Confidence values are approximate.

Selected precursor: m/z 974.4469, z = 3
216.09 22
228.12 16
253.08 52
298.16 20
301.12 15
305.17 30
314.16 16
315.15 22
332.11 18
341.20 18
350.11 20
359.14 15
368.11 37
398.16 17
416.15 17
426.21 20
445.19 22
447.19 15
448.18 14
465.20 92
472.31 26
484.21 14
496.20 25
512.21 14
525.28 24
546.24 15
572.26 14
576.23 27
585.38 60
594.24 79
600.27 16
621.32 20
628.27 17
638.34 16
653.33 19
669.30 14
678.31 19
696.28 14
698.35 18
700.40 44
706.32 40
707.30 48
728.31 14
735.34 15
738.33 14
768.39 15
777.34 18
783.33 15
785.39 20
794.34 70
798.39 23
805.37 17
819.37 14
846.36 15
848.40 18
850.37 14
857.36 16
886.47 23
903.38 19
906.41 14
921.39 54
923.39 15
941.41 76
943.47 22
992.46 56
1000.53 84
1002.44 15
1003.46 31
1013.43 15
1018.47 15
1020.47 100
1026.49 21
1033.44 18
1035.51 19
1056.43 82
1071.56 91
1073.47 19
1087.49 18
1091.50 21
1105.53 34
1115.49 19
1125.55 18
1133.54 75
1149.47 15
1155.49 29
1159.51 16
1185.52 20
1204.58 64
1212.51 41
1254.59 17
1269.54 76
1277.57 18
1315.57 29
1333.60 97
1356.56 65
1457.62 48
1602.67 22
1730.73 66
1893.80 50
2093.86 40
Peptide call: DHDKPISQVLAEMTSGGVDFSLEC(+57.02)TGK (99%)
Modifications: carbamidomethylation on C24
Mass error: -13.5 ppm
Bond coverage: 21 of 26
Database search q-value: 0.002
Observed mass: 2920.319 Da
What each peak is: 253.08: b2, 305.17: y3, 350.11: b3-H2O, 368.11: b3, 447.19: y4-H2O, 465.20: y4, 496.20: b4, 576.23: b5-NH3 or y5-H2O, 594.24: y5, 678.31: a6, 706.32: b6, 707.30: y6, 777.34: y7-NH3, 783.33: b14++, 794.34: y7, 850.37: y16-H2O++, 903.38: b8-H2O, 921.39: b8, 923.39: y8-H2O, 941.41: y8, 1002.44: b9-H2O, 1003.46: b9-NH3, 1020.47: b9, 1056.43: y9, 1105.53: a10, 1115.49: b10-H2O, 1133.54: b10, 1155.49: y10, 1204.58: b11, 1212.51: y11, 1269.54: y12, 1277.57: y24++, 1315.57: b12-H2O, 1333.60: b12, 1356.56: y13, 1457.62: y14

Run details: The sample comes from Sparus aurata. The study examines how liver protein abundance in juvenile gilthead sea bream changes when water temperature drops, mimicking winter conditions. Fish in recirculating aquaculture tanks were cooled from 18 °C to 11 °C over 4 weeks, then held at 11 °C for 4 more weeks. Livers were sampled at the start (t0), end of cooling (t1) and end of cold maintenance (t2), pooled in three pools of three fish per time point, and analysed by label-free shotgun proteomics with two technical replicates. The digesting enzyme was trypsin. The mass spectrometer used for acquisition was Q-Tof Ultima. Fragments were measured at unit resolution, so match them within 0.5 m/z.